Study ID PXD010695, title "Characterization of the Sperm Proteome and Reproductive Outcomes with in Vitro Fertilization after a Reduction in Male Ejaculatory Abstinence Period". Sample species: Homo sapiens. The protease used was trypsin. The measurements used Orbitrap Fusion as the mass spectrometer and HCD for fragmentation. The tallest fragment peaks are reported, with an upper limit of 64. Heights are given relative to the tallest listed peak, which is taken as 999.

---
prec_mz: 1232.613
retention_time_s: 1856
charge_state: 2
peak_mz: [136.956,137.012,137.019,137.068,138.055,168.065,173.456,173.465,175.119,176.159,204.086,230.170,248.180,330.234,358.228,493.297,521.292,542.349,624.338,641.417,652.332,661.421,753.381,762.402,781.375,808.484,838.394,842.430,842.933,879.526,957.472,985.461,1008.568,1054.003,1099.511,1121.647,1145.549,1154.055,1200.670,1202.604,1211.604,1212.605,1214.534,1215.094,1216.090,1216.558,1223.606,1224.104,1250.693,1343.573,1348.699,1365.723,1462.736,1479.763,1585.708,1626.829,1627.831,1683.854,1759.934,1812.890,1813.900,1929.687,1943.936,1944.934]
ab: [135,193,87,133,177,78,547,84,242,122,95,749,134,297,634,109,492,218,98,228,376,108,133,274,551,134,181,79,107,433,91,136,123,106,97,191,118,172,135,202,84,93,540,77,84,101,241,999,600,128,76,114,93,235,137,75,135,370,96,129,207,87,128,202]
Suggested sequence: (tmt)-QYMEGFNDELEAFK(tmt)ER
ID confidence: very high
Modifications: a TMT 6/10/11-plex tag on the N-terminus and a TMT 6/10/11-plex tag on K14
Molecular formula: C104[13C]8H168N24[15N]2O34S
Theoretical neutral mass: 2463.2146 Da
Matched intensity: 73%
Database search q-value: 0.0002
Protein match: Hsp90 co-chaperone Cdc37 (CDC37, Q16543)
Protein's organism: Homo sapiens
Neutral mass: 2463.211 Da
Residues whose order the peaks leave open: K14-E15
Fragment matches:
- 175.119: y1
- 661.421: y3
- 808.484: y4
- 879.526: y5
- 1008.568: y6
- 1121.647: y7
- 1250.693: y8
- 1365.723: y9
- 1479.763: y10
- 1626.829: y11
- 1683.854: y12
- 842.430: y12^2
- 1812.890: y13
- 1943.936: y14
- 1054.003: y15^2
- 358.228: b1
- 521.292: b2
- 652.332: b3
- 781.375: b4
- 838.394: b5
- 985.461: b6
- 1099.511: b7
- 1214.534: b8
- 1343.573: b9
- 1585.708: b11
- 1145.549: b15^2
- 1348.699: y9-17
- 1462.736: y10-17
- 330.234: a1
- 493.297: a2
- 624.338: a3
- 753.381: a4
- 957.472: a6
- 1223.606: prec-18^2
- 1224.104: prec-17^2
- 230.170: intact tag
- 842.933: y12^2 iso1
- 1627.831: y11 iso1
- 1813.900: y13 iso1
- 1944.934: y14 iso1